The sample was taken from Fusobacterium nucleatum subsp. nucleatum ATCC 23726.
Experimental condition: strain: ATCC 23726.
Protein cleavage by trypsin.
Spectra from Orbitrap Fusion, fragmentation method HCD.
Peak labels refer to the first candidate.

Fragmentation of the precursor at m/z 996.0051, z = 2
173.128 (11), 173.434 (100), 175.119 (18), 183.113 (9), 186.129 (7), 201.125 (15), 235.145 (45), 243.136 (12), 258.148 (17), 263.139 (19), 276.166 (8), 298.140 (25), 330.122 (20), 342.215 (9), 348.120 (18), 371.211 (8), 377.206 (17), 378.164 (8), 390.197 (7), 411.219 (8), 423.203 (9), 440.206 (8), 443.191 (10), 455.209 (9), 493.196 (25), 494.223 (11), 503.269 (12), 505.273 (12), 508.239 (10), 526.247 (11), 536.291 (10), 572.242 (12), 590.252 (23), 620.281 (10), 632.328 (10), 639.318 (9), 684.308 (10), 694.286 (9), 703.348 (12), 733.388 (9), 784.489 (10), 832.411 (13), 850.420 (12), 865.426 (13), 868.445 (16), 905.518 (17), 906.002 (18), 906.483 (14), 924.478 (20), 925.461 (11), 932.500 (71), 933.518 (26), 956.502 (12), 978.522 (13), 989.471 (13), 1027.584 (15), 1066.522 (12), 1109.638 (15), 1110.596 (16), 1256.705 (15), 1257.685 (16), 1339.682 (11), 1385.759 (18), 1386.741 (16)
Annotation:
m/z 377.206: y3
m/z 868.445: y7
m/z 1109.638: y9
m/z 1256.705: y10
m/z 1385.759: y11
m/z 263.139: b2
m/z 378.164: b3
m/z 493.196: b4
m/z 258.148: y2-H2O
m/z 850.420: y7-H2O
m/z 978.522: y8-H2O
m/z 235.145: a2
Rank 1: YVDDIEFIKESFKTEK, good
Formula: C92H139N19O30
Theoretical neutral mass: 1989.9935 Da
Precursor mass error: +1.1 ppm
Bonds covered: 8 of 15
Protein match: Peptide chain release factor 1 (prfA, Q8R5W0)
Species: Fusobacterium nucleatum
Residues the ladder does not order: Y1-V2, I8-K9, E10-K13, T14-K16